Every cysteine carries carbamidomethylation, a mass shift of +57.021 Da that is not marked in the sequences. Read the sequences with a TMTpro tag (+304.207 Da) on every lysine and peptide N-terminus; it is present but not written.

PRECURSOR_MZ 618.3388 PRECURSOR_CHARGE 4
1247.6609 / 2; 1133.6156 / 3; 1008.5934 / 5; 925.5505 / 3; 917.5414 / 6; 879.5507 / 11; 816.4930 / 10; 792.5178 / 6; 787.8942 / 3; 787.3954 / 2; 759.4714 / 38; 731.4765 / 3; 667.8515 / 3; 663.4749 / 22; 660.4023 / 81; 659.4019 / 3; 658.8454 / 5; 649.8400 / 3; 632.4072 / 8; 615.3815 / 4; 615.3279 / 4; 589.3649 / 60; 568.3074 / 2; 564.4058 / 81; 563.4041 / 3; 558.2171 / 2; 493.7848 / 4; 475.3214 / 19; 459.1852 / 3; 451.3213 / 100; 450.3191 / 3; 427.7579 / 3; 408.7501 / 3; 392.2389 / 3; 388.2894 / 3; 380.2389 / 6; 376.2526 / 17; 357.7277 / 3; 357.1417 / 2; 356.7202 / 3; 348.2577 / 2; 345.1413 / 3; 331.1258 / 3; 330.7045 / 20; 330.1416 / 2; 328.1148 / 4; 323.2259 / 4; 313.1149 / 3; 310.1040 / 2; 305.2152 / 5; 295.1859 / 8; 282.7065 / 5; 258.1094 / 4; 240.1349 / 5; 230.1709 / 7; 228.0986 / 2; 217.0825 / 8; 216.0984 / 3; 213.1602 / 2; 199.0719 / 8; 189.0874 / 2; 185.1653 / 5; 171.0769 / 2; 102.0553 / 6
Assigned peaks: immonium E (102.0553), internal TS-H2O (171.0769), internal VI-CO (185.1653), internal TS (189.0874), internal SE-H2O (199.0719), internal VI (213.1602), internal SQ (216.0984), internal SE (217.0825), internal QE (258.1094), y2++ (282.7065), tag ion (305.2152), internal SEN-H2O (313.1149), internal NSQ (330.1416), internal SEN (331.1258), internal SQE (345.1413), a1+ (348.2577), b1+ (376.2526), y1+ (451.3213), internal ENSQ (459.1852), b2+ (475.3214), y2+ (564.4058), b3+ (589.3649), a4+ (632.4072), b4+ (660.4023), y3+ (663.4749), a5+ (731.4765), b5+ (759.4714), y4+ (792.5178), b6+ (816.4930), y5+ (879.5507), b7+ (917.5414), y6+ (1008.5934), b9+ (1133.6156), b10+ (1247.6609)
Sequences that fit:
* AVNAVGTSENSQESEVIK (confidence 99%)
Chemical formula: C92[13C]14H178N24[15N]4O38 | Calculated mass: 2469.3208 Da | Mass error: +2.1 ppm | Intensity explained: 81% | Bond coverage: 15 of 17 | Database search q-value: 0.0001 | Protein match: Myomesin 2 (Myom2, Q14BI5) | Protein positions: 686-703 | Organism: Mus musculus | Precursor neutral mass: 2469.326 Da | Stretches of unproven order: S8-E9, S11-Q12

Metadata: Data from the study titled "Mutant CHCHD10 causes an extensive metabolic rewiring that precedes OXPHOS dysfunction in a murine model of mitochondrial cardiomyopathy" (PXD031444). The sample was sourced from Mus musculus. The proteins were cleaved with trypsin. MS2 spectra: HCD, acquired on Orbitrap Fusion Lumos.